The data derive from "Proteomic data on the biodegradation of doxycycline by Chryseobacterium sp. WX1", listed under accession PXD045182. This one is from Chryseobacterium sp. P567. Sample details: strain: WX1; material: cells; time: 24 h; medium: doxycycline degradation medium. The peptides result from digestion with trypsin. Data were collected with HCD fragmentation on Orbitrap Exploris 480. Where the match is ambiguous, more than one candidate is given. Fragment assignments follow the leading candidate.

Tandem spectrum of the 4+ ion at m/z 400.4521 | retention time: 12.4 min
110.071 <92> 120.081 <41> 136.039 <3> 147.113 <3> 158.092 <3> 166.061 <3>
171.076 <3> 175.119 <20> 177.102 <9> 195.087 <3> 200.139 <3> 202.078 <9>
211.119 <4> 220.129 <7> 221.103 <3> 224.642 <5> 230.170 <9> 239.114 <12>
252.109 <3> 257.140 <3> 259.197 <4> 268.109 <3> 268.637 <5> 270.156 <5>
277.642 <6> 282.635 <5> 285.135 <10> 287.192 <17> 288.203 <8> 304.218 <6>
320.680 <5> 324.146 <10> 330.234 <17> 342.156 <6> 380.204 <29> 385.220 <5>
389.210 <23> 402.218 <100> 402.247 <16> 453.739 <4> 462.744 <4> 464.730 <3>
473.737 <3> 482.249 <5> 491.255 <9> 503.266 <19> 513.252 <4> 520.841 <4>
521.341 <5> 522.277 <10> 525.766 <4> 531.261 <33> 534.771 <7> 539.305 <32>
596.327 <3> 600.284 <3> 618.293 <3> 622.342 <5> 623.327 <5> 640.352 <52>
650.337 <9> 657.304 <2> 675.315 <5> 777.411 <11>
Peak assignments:
mz,ion
175.119,y1 +R
288.203,y2 +L
402.247,y3 +N
539.305,y4 +H
270.156,y4^2+
640.352,y5 +T
320.680,y5^2+
777.411,y6 +H
389.210,y6^2+
462.744,y7^2+ +F
491.255,y8^2+ +G
534.771,y9^2+ +S
287.192,b1 +[TMT6plex]-G
402.218,b2 +D
531.261,b3 +E
618.293,b4 +S
675.315,b5 +G
158.092,y1-17
385.220,y3-17
522.277,y4-17
622.342,y5-18
623.327,y5-17
380.204,y6-18^2+
453.739,y7-18^2+
482.249,y8-18^2+
525.766,y9-18^2+
513.252,b3-18
600.284,b4-18
657.304,b5-18
259.197,a1
503.266,a3
211.119,internal HT-28
221.103,internal HT-18
239.114,internal HT
252.109,internal HN
257.140,internal FH-28
285.135,internal FH
342.156,internal GFH
110.071,imm(H)
120.081,imm(F)
230.170,whole tag
Interpretation: [TMT6plex]-GDESGFHTHNLR
ID confidence: 99%
Close rivals: none
Modifications: a TMT 6/10/11-plex tag on the N-terminus
Monoisotopic mass: 1597.7800 Da
Error: -0.4 ppm
Intensity explained: 84%
Backbone bonds with an ion: 11 of 11
Source protein: Cupin domain-containing protein (EU348_16350, A0A411DQM8)
Location: 80-91
Measured neutral mass: 1597.779 Da
Residues whose order the peaks leave open: none